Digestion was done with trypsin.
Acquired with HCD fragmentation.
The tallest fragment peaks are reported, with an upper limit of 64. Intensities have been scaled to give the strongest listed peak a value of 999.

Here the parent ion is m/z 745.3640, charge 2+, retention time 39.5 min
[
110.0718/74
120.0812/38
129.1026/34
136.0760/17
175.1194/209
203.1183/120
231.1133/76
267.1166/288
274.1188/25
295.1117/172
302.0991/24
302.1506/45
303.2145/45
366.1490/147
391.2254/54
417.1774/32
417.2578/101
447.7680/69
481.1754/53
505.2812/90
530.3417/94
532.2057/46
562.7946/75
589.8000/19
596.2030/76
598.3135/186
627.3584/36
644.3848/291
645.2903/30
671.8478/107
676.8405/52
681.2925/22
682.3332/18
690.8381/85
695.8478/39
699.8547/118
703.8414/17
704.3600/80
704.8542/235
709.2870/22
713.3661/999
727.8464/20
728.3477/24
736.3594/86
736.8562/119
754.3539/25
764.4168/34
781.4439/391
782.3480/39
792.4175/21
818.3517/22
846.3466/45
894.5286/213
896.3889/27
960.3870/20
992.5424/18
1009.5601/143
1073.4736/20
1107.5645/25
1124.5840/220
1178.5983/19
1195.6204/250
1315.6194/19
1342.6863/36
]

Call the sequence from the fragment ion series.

The precursor at m/z 745.3640, charge 2+, has a neutral mass of 1488.713 Da.

Here is the y series, read from the C-terminus and starting from water plus a proton (19.018):
y1 175.1194: +156.1016 = R
y2 303.2145: +128.0951 = K
y3 417.2578: +114.0433 = N
y4 530.3417: +113.0839 = L/I
y5 644.3848: +114.0431 = N
y6 781.4439: +137.0591 = H
y7 894.5286: +113.0847 = L/I
y8 1009.5601: +115.0315 = D
y9 1124.5840: +115.0239 = D
y10 1195.6204: +71.0364 = A
y11 1342.6863: +147.0659 = F
From the final y ion to the full peptide (MH+): 147.03 = M(+15.99)

b ions: N-terminus first, starting mass one proton (1.007):
b2 295.1117: +294.1044 = a gap (could be F + M(+15.99), or M + Y, in either order)
b3 366.1490: +71.0373 = A
b4 481.1754: +115.0264 = D
b5 596.2030: +115.0276 = D
b6 709.2870: +113.0840 = L/I
b7 846.3466: +137.0596 = H
b8 960.3870: +114.0404 = N
b9 1073.4736: +113.0866 = L/I
b11 1315.6194: +242.1458 = a gap (could be E + L/I, or K + N, in either order)
Step from the final b ion to the whole peptide (MH+ - H2O): 156.09 = R

The peptide matched here is M[+15.9949]FADDLHNLNKR; its mass is calculated as 1488.714 Da. The mass differences alone cannot distinguish L from I.

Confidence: 99%
Fragment ions: immonium H at 110.0718; immonium F at 120.0812; y(1) at 175.1194; b(2)-CH4SO at 231.1133; a(2) at 267.1166; b(2) at 295.1117; ADD internal at 302.0991; b(3)-CH4SO at 302.1506; y(2) at 303.2145; b(3) at 366.1490; y(6)++ at 391.2254; b(4)-CH4SO at 417.1774; y(3) at 417.2578; y(7)++ at 447.7680; b(4) at 481.1754; y(8)++ at 505.2812; y(4) at 530.3417; b(5)-CH4SO at 532.2057; y(9)++ at 562.7946; y(10)-NH3++ at 589.8000; b(5) at 596.2030; y(10)++ at 598.3135; y(5)-NH3 at 627.3584; y(5) at 644.3848; b(6)-CH4SO at 645.2903; y(11)++ at 671.8478; a(6) at 681.2925; b(6) at 709.2870; p-CH4SO++ at 713.3661; p-H2O++ at 736.3594; p-NH3++ at 736.8562; y(6)-NH3 at 764.4168; y(6) at 781.4439; b(7)-CH4SO at 782.3480; a(7) at 818.3517; b(7) at 846.3466; y(7) at 894.5286; b(8)-CH4SO at 896.3889; b(8) at 960.3870; y(8) at 1009.5601; b(9) at 1073.4736; y(9)-NH3 at 1107.5645; y(9) at 1124.5840; y(10)-NH3 at 1178.5983; y(10) at 1195.6204; b(11) at 1315.6194; y(11) at 1342.6863